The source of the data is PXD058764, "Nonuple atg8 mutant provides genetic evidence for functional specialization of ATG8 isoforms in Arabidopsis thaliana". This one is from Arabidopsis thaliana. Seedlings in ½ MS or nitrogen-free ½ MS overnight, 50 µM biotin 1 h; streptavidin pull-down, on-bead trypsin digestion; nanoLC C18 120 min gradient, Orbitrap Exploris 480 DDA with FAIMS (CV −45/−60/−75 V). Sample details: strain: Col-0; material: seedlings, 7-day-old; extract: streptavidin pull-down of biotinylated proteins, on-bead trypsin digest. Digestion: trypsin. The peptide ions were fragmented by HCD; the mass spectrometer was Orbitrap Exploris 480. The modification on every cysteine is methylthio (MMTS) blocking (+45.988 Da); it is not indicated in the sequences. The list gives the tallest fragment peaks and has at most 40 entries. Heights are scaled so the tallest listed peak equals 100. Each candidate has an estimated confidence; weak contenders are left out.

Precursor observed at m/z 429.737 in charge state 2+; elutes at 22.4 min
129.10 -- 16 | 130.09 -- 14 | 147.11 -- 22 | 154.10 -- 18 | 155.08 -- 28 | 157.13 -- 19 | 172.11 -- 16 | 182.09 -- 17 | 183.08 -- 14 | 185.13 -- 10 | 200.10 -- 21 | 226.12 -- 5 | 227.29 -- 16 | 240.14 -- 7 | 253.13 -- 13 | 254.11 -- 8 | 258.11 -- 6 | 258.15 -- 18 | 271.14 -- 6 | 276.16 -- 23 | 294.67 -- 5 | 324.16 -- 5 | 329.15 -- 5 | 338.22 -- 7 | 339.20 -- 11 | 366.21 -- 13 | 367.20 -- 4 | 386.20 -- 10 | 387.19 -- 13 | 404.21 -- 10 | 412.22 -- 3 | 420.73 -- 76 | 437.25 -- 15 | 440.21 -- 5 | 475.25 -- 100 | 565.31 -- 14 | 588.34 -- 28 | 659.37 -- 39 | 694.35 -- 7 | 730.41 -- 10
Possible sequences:
1) QAAIAQEK	confident, 99%
Modified residues: none; Elemental formula: C36H63N11O13; Theoretical neutral mass: 857.4607 Da; Share of listed intensity explained: 85%; Bond coverage: 7 of 7; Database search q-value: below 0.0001; Precursor neutral mass: 857.459 Da
Annotation: 129.10 [y1-H2O]; 130.09 [y1-NH3]; 147.11 [y1]; 157.13 [internal AI-CO]; 172.11 [a2]; 182.09 [b2-H2O]; 183.08 [b2-NH3]; 185.13 [internal AI]; 200.10 [b2]; 253.13 [b3-H2O]; 254.11 [b3-NH3]; 258.11 [internal QE]; 258.15 [y2-H2O]; 271.14 [b3]; 276.16 [y2]; 294.67 [y5(2+)]; 329.15 [internal AQE]; 366.21 [b4-H2O]; 367.20 [b4-NH3]; 386.20 [y3-H2O]; 387.19 [y3-NH3]; 404.21 [y3]; 420.73 [precursor-H2O(2+)]; 437.25 [b5-H2O]; 475.25 [y4]; 565.31 [b6-H2O]; 588.34 [y5]; 659.37 [y6]; 694.35 [b7-H2O]; 730.41 [y7]